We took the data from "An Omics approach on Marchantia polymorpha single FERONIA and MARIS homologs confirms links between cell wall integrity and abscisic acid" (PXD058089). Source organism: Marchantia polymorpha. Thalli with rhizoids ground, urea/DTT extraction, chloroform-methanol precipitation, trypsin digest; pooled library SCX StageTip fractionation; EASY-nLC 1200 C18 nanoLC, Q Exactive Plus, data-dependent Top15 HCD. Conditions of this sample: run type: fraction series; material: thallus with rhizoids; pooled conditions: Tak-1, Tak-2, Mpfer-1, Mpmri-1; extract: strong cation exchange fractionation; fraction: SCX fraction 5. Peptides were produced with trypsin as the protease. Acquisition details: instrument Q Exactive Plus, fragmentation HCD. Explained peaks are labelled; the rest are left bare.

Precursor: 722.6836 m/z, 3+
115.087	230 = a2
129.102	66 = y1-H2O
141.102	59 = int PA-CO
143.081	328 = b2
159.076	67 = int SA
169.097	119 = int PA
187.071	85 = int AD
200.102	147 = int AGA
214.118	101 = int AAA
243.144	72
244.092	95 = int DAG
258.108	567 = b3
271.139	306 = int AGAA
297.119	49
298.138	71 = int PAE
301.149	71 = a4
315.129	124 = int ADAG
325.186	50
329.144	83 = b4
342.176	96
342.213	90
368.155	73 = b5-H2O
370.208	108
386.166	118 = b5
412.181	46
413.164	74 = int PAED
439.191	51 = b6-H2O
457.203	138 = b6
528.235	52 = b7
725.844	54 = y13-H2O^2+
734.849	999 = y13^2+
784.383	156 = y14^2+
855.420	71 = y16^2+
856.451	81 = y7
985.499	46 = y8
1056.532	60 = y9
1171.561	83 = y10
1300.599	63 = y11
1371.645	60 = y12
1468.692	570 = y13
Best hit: AADAGAAAVPAEDAESAEFFKK (99%)
Elemental formula: C95H144N24O34
Precursor error: +0.6 ppm
Explained intensity: 91%
Bonds covered: 14 of 21
From protein: ATP synthase F1 complex delta/epsilon subunit N-terminal domain-containing protein (Mp_7g19560, A0AAF6C1H2)
Species: Marchantia polymorpha
Precursor neutral mass: 2165.029 Da
Specificity: one end was not made by the enzyme
Residues the ladder does not order: S16-K22